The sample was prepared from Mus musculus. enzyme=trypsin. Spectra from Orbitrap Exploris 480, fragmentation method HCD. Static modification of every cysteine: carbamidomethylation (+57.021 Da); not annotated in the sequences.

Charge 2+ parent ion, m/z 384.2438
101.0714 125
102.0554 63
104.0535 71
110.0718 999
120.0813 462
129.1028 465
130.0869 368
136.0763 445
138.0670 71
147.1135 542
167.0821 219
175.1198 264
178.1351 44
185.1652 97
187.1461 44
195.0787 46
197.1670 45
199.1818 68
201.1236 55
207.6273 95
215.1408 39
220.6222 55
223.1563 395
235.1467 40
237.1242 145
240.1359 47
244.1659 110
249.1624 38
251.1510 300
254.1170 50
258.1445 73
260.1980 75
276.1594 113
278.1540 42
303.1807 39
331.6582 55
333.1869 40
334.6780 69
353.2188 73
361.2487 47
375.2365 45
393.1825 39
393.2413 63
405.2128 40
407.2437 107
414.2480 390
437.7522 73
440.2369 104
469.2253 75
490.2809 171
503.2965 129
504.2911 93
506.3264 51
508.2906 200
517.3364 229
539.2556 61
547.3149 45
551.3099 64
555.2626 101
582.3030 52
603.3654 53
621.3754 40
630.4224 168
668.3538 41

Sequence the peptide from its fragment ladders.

The uncharged mass of the precursor at m/z 384.2438 (2+) is 766.473 Da.

y ladder, starting at 19.018 for water plus a proton, read from the C-terminus:
y1 147.1135: +128.0957 = K
y2 260.1980: +113.0845 = L/I
y3 361.2487: +101.0507 = T
y? 517.3364: +156.0877 = a mass that would fit R, or G + V
y? 630.4224: +113.0860 = L/I
From: last y ion; to: whole peptide (MH+); difference: 137.06 = H

b ions: N-terminus first, starting mass one proton (1.007):
b2 251.1510: +250.1437 = a mass that would fit H + L/I
b? 407.2437: +156.0927 = a mass that would fit R, or G + V
b? 508.2906: +101.0469 = T
b? 621.3754: +113.0848 = L/I
Subtract the last b ion from the whole peptide (MH+, less water): 128.09 = K

So far the sequence reads HL(156.0927 Da)TLK, with masses in place of the unread parts. Mass does not tell L from I, so L stands for either.

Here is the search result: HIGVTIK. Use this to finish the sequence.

156.0927 Da is GV, whose residues add up to 156.090.
Whole peptide: calculated 766.470 Da, measured 766.473.

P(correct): 0.95
Assigned peaks:
ion	m/z
imm H	110.07
y(1)-H2O	129.10
y(1)-NH3	130.09
y(1)	147.11
TI-CO internal	187.15
VT internal	201.12
TI internal	215.14
a(2)	223.16
GVT-H2O internal	240.14
b(2)	251.15
GVT internal	258.14
y(2)	260.20
y(3)	361.25
precursor-H2O++	375.24
b(4)	407.24
b(5)-H2O	490.28
b(5)	508.29
y(5)	517.34
b(6)-H2O	603.37
b(6)	621.38
y(6)	630.42